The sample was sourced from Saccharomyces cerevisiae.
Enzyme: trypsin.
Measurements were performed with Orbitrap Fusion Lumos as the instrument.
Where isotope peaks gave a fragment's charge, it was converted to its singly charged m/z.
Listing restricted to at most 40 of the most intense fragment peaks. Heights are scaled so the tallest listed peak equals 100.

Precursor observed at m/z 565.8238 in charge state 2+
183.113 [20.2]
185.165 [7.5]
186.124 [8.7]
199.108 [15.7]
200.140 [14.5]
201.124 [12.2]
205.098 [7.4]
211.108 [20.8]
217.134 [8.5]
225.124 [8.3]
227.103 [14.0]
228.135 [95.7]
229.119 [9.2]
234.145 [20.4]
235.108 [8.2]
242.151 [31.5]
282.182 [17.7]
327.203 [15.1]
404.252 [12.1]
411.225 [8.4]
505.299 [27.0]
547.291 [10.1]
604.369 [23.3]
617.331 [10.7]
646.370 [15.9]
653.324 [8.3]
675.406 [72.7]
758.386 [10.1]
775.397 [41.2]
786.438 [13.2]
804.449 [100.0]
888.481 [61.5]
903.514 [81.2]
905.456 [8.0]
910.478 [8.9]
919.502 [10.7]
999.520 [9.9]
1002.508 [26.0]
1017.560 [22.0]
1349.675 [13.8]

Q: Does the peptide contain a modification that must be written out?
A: Nope.

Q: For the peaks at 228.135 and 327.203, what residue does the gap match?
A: The interval measures 99.068 and matches valine (V), residue mass 99.068.

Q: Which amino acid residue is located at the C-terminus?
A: Lysine (K)

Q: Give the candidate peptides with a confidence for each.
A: LNVEAVTGISK
Est. probability: 99%

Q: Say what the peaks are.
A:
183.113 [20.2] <int. VT-H2O>
185.165 [7.5] <none>
186.124 [8.7] <none>
199.108 [15.7] <none>
200.140 [14.5] <a(2)>
201.124 [12.2] <int. VT>
205.098 [7.4] <none>
211.108 [20.8] <b(2)-NH3>
217.134 [8.5] <none>
225.124 [8.3] <none>
227.103 [14.0] <none>
228.135 [95.7] <b(2)>
229.119 [9.2] <int. VE>
234.145 [20.4] <y(2)>
235.108 [8.2] <none>
242.151 [31.5] <none>
282.182 [17.7] <none>
327.203 [15.1] <b(3)>
404.252 [12.1] <y(4)>
411.225 [8.4] <none>
505.299 [27.0] <y(5)>
547.291 [10.1] <none>
604.369 [23.3] <y(6)>
617.331 [10.7] <none>
646.370 [15.9] <none>
653.324 [8.3] <none>
675.406 [72.7] <y(7)>
758.386 [10.1] <none>
775.397 [41.2] <none>
786.438 [13.2] <y(8)-H2O>
804.449 [100.0] <y(8)>
888.481 [61.5] <none>
903.514 [81.2] <y(9)>
905.456 [8.0] <none>
910.478 [8.9] <none>
919.502 [10.7] <none>
999.520 [9.9] <none>
1002.508 [26.0] <none>
1017.560 [22.0] <y(10)>
1349.675 [13.8] <none>

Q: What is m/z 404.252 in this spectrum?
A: The peak at m/z 404.252 comes from y(4), that is, the last 4 residues (GISK), charge 1+.

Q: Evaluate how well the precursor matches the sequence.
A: The m/z calculates to 565.8244, so the error is -1.1 ppm.